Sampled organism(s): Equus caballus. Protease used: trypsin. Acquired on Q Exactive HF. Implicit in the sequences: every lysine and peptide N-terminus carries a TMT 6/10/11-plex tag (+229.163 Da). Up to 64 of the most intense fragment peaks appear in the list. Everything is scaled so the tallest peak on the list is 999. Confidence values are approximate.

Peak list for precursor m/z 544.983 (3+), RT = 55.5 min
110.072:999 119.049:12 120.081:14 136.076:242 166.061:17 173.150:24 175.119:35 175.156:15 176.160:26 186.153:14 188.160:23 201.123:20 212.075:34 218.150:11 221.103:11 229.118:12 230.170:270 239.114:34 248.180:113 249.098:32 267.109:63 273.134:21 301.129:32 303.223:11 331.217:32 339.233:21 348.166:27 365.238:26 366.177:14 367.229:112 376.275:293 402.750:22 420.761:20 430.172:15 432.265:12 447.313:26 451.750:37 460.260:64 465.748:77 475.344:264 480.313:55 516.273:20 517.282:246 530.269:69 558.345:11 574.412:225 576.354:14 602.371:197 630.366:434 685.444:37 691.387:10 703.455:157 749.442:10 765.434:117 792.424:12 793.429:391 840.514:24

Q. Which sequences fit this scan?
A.
  TEGLYHEVVK | very strong, 99%

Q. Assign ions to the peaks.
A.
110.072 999 imm H
119.049 12 ?
120.081 14 ?
136.076 242 imm Y
166.061 17 ?
173.150 24 ?
175.119 35 ?
175.156 15 ?
176.160 26 ?
186.153 14 ?
188.160 23 ?
201.123 20 internal-EV-CO
212.075 34 ?
218.150 11 ?
221.103 11 ?
229.118 12 internal-EV
230.170 270 cleaved tag
239.114 34 internal-HE-CO
248.180 113 ?
249.098 32 internal-HE-H2O
267.109 63 internal-HE
273.134 21 internal-YH-CO
301.129 32 internal-YH
303.223 11 a1
331.217 32 b1
339.233 21 ?
348.166 27 internal-HEV-H2O
365.238 26 ?
366.177 14 internal-HEV
367.229 112 ?
376.275 293 y1
402.750 22 ?
420.761 20 y5^2
430.172 15 internal-YHE
432.265 12 a2
447.313 26 ?
451.750 37 ?
460.260 64 b2
465.748 77 b6^2
475.344 264 y2
480.313 55 ?
516.273 20 ?
517.282 246 b3
530.269 69 b7^2
558.345 11 ?
574.412 225 y3
576.354 14 ?
602.371 197 a4
630.366 434 b4
685.444 37 y4-H2O
691.387 10 ?
703.455 157 y4
749.442 10 ?
765.434 117 a5
792.424 12 ?
793.429 391 b5
840.514 24 y5

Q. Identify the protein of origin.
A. [histone H3]-lysine(4) N-trimethyltransferase (SMYD1, A0A3Q2I5T8), residues 382 to 391.

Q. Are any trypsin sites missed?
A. None were missed.

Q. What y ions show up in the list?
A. y1, y2, y3, y4 and y5.

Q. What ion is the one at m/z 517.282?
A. The peak at m/z 517.282 is the ion b3, which here means the first 3 residues (TEG), charge 1+.